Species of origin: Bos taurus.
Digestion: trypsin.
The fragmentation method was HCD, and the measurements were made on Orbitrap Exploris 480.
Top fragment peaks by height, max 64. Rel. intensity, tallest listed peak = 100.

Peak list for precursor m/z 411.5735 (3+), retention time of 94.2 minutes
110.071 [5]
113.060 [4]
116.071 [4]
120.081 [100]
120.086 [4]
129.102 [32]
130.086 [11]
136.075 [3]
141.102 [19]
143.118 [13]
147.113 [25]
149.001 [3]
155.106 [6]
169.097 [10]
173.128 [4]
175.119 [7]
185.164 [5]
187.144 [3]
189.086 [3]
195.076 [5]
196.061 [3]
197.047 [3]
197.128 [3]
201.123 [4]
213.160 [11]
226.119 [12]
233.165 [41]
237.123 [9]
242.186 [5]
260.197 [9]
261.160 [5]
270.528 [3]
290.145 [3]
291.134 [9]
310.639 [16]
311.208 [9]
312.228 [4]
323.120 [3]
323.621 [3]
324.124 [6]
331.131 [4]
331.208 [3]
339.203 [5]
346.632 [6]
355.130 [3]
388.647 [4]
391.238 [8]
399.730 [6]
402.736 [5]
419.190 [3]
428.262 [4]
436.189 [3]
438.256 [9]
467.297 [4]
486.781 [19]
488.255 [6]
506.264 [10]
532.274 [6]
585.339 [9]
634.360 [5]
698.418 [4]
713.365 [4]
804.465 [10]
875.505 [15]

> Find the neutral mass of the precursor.
1231.699 Da, from (m/z − 1.00728) × 3.

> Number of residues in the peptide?
Its length is 11 residues.

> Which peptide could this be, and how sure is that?
LFPAGLKDMLK
Probability: 0.99

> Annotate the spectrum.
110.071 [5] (unknown)
113.060 [4] (unknown)
116.071 [4] (unknown)
120.081 [100] (immonium F)
120.086 [4] (unknown)
129.102 [32] (y1-H2O+)
130.086 [11] (y1-NH3+)
136.075 [3] (unknown)
141.102 [19] (internal PA-CO)
143.118 [13] (unknown)
147.113 [25] (y1+)
149.001 [3] (unknown)
155.106 [6] (unknown)
169.097 [10] (internal PA)
173.128 [4] (unknown)
175.119 [7] (unknown)
185.164 [5] (unknown)
187.144 [3] (unknown)
189.086 [3] (unknown)
195.076 [5] (unknown)
196.061 [3] (unknown)
197.047 [3] (unknown)
197.128 [3] (unknown)
201.123 [4] (unknown)
213.160 [11] (unknown)
226.119 [12] (internal PAG)
233.165 [41] (a2+)
237.123 [9] (unknown)
242.186 [5] (y2-H2O+)
260.197 [9] (y2+)
261.160 [5] (b2+)
270.528 [3] (unknown)
290.145 [3] (unknown)
291.134 [9] (unknown)
310.639 [16] (unknown)
311.208 [9] (unknown)
312.228 [4] (unknown)
323.120 [3] (unknown)
323.621 [3] (unknown)
324.124 [6] (unknown)
331.131 [4] (unknown)
331.208 [3] (unknown)
339.203 [5] (internal PAGL)
346.632 [6] (unknown)
355.130 [3] (unknown)
388.647 [4] (unknown)
391.238 [8] (y3+)
399.730 [6] (unknown)
402.736 [5] (y7++)
419.190 [3] (unknown)
428.262 [4] (unknown)
436.189 [3] (unknown)
438.256 [9] (y8++)
467.297 [4] (internal PAGLK)
486.781 [19] (y9++)
488.255 [6] (y4-H2O+)
506.264 [10] (y4+)
532.274 [6] (unknown)
585.339 [9] (unknown)
634.360 [5] (y5+)
698.418 [4] (unknown)
713.365 [4] (unknown)
804.465 [10] (y7+)
875.505 [15] (y8+)